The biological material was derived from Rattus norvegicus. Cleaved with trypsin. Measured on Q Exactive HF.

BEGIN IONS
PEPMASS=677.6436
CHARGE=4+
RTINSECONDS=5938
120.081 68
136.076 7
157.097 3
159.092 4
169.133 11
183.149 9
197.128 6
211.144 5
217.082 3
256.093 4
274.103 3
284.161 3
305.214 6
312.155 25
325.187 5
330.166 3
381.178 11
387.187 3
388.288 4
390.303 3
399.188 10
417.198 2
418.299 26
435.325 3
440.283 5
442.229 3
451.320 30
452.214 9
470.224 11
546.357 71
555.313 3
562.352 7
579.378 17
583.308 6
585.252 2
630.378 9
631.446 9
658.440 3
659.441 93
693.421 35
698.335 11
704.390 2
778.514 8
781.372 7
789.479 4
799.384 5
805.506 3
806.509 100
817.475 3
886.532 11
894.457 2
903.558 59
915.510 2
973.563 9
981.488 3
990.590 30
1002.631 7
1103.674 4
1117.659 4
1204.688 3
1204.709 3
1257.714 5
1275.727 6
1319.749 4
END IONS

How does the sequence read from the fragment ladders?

A neutral mass of 2706.545 Da follows from the precursor at m/z 677.6436 with charge 4+.

y ladder, read from the C-terminal end, beginning with water plus a proton (19.018):
y1 451.320: +432.302 = K(+304.21)
y2 579.378: +128.058 = Q
y3 693.421: +114.043 = N
y? 990.590: +297.169 = residues left unassigned
y? 1103.674: +113.084 = L/I
y? 1319.749: +216.075 = a mass that would fit D + T, or E + S
The last y ion falls 1387.80 short of MH+, which corresponds to residues left unassigned

The b ions, taken from the N-terminus, build up from a proton (1.007):
b1 418.299: +417.292 = L/I with the terminal +304.21
b2 546.357: +128.058 = Q
b3 659.441: +113.084 = L/I
b4 806.509: +147.068 = F
b5 903.558: +97.049 = P
b6 1002.631: +99.073 = V
b7 1117.659: +115.028 = D
b8 1204.688: +87.029 = S
b9 1275.727: +71.039 = A

Across the two ladders, b 1275.727 to the complement of y 1319.749: 113.08 = L/I

Putting the steps together: (tmtpro)-LQLFPVDSAL<216.075>L<297.169>NQK(tmtpro). This is not a full sequence. L is written for L/I.

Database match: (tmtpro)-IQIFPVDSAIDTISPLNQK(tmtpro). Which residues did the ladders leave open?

DT accounts for the 216.075 gap (calc. 216.075).
SPL accounts for the 297.169 gap (calc. 297.169).
Total: 2706.545 Da calculated, 2706.545 Da from the precursor.

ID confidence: 99%
Fragment matches: y(1) (451.320), y(2) (579.378), y(3) (693.421), y(6) (990.590), y(7) (1103.674), y(9) (1319.749), b(1) (418.299), b(2) (546.357), b(3) (659.441), b(4) (806.509), b(5) (903.558), b(6) (1002.631), b(7) (1117.659), b(8) (1204.688), b(9) (1275.727), y(2)-17 (562.352), y(6)-17 (973.563), b(4)-17 (789.479), b(5)-17 (886.532), b(9)-18 (1257.714), a(1) (390.303), a(3) (631.446), a(4) (778.514), int(PV-28) (169.133), int(PL-28) (183.149), int(PV) (197.128), int(PL) (211.144), int(DT) (217.082), int(DSA-18) (256.093), int(DSA) (274.103), int(PVD) (312.155), int(PLN) (325.187), int(IDT) (330.166), int(DSAI) (387.187), int(PVDS) (399.188), int(DTIS) (417.198), int(PVDSA) (470.224), int(PVDSAI) (583.308), F immonium (120.081), tag ion (305.214)